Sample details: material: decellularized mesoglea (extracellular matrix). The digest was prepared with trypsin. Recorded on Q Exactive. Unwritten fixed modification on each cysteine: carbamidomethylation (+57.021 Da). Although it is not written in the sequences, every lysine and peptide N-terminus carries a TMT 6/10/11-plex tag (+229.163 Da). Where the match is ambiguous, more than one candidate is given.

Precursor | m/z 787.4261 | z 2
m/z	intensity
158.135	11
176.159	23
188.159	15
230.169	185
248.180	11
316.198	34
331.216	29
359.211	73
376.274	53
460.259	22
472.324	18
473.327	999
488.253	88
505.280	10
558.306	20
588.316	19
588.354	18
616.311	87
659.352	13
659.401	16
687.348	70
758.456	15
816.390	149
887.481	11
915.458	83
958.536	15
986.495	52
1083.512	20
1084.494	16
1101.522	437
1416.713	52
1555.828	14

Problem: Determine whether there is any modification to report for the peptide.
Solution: The answer is no.

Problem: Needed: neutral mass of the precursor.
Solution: 1572.838 Da, which is the difference m/z − 1.00728 multiplied by 2.

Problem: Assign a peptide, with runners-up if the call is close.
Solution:
1. EEQAEVADPK [0.99]

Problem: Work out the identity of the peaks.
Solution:
473.327 y2
1101.522 b8
230.169 whole tag
816.390 b5
488.253 b2
616.311 b3
915.458 b6
359.211 b1
687.348 b4
376.274 y1
986.495 b7
331.216 a1
460.259 a2
1083.512 b8-18
588.316 a3
588.354 y3
1084.494 b8-17
758.456 y5
958.536 y7
659.352 a4

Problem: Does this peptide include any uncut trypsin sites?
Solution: Missed sites: 0.

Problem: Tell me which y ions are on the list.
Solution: y1, y2, y3, y5 and y7.

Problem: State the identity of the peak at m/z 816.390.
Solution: Peak at m/z 816.390, assigned b5: the first 5 residues (EEQAE), charge 1+.

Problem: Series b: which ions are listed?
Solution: b1, b2, b3, b4, b5, b6, b7 and b8.